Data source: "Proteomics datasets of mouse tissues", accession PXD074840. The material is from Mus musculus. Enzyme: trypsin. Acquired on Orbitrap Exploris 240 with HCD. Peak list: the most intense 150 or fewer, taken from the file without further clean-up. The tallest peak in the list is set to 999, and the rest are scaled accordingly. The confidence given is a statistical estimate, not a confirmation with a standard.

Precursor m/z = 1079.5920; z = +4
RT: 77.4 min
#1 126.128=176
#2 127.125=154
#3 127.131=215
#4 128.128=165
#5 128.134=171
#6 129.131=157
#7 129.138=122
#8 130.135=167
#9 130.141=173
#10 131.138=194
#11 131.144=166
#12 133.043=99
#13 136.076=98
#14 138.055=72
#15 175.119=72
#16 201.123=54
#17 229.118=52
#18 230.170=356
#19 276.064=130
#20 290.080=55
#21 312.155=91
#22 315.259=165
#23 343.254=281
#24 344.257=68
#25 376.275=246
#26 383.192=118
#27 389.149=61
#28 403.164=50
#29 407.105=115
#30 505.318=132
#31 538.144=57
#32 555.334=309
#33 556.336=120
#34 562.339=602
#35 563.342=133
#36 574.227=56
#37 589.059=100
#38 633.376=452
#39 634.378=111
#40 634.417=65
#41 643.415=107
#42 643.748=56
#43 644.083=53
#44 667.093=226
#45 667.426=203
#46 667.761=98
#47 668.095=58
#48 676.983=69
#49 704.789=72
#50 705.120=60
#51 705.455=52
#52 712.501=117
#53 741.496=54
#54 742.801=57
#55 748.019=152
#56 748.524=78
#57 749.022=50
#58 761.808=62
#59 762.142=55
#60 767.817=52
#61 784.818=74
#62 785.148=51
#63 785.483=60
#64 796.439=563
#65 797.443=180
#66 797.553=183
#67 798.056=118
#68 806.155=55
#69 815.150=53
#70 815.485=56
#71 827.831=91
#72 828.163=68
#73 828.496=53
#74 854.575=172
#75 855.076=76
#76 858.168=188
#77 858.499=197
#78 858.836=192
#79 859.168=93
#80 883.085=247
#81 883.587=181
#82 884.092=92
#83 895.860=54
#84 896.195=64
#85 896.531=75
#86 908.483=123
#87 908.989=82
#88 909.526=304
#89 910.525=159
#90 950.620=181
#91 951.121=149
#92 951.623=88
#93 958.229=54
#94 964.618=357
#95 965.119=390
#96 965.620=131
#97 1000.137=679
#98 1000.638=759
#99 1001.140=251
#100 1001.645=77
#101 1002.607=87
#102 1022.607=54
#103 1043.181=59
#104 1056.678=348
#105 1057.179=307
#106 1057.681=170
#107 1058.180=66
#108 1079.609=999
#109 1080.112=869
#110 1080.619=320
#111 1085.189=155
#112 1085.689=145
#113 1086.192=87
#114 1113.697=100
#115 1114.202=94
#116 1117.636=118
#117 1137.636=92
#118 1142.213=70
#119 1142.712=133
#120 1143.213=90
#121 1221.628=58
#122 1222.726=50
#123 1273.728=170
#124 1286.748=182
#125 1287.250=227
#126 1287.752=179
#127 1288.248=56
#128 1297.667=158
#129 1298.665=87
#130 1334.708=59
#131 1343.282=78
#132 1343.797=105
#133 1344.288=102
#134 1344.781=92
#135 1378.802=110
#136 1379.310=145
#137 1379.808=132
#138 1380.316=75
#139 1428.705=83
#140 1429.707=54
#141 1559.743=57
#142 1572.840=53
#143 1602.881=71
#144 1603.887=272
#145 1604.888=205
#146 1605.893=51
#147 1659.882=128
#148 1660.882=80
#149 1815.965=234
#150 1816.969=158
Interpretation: [+229.1629]-VK[+229.1629]K[+229.1629]PVIAAVNGYALGGGC[+57.0215]ELAMMC[+57.0215]DIIYAGEK[+229.1629], firm, 99%
Theoretical neutral mass: 4314.3424 Da
Precursor mass error: -0.8 ppm
Matched intensity: 69%
Protein's organism: Mus musculus
Order not fixed by the main ion series: V1-I6
Annotated peaks: reporter 126.128, reporter 127.125, reporter 127.131, reporter 128.128, reporter 128.134, reporter 129.131, reporter 129.138, reporter 130.135, reporter 130.141, reporter 131.138, reporter 131.144, imm(C(cam)) 133.043, imm(Y) 136.076, int. DI-CO 201.123, int. DI 229.118, tag ion 230.170, int. C[+57.0215]D 276.064, int. C[+57.0215]E 290.080, y1 376.275, int. C[+57.0215]DI 389.149, int. C[+57.0215]EL 403.164, int. MC[+57.0215]D 407.105, y2 505.318, int. MMC[+57.0215]D 538.144, y3 562.339, y3 iso1 563.342, b11^3+ 589.059, y4 633.376, y4 iso1 634.378, b12^3+ 643.415, b12^3+ iso1 643.748, b12^3+ iso2 644.083, b13^3+ 667.093, b13^3+ iso1 667.426, b13^3+ iso2 667.761, b13^3+ iso3 668.095, b6^2+ 676.983, b14^3+ 704.789, b14^3+ iso1 705.120, b14^3+ iso2 705.455, b7^2+ 712.501, b16^3+ 742.801, b8^2+ 748.019, b8^2+ iso1 748.524, b8^2+ iso2 749.022, b17^3+ 761.808, b17^3+ iso1 762.142, y5 796.439, y5 iso1 797.443, b9^2+ 797.553, b9^2+ iso1 798.056, b18^3+ 815.150, b18^3+ iso1 815.485, b10^2+ 854.575, b10^2+ iso1 855.076, b19^3+ 858.168, b19^3+ iso1 858.499, b19^3+ iso2 858.836, b19^3+ iso3 859.168, b11^2+ 883.085, b11^2+ iso1 883.587, b11^2+ iso2 884.092, b20^3+ 895.860, b20^3+ iso1 896.195, b20^3+ iso2 896.531, y6 909.526, y6 iso1 910.525, b12^2+ 964.618, b12^2+ iso1 965.119, b12^2+ iso2 965.620, b13^2+ 1000.137, b13^2+ iso1 1000.638, b13^2+ iso2 1001.140, b13^2+ iso3 1001.645, y7 1022.607, b14^2+ 1056.678, b14^2+ iso1 1057.179, b14^2+ iso2 1057.681, b14^2+ iso3 1058.180, b15^2+ 1085.189, b15^2+ iso1 1085.689, b15^2+ iso2 1086.192, b16^2+ 1113.697, b16^2+ iso1 1114.202, y8 1137.636, b17^2+ 1142.213, b17^2+ iso1 1142.712, b17^2+ iso2 1143.213, b19^2+ 1286.748, b19^2+ iso1 1287.250, b19^2+ iso2 1287.752, b19^2+ iso3 1288.248, y9 1297.667, y9 iso1 1298.665, b20^2+ 1343.282, b21^2+ 1378.802, b21^2+ iso1 1379.310, b21^2+ iso2 1379.808, b21^2+ iso3 1380.316, y10 1428.705, y10 iso1 1429.707, y11 1559.743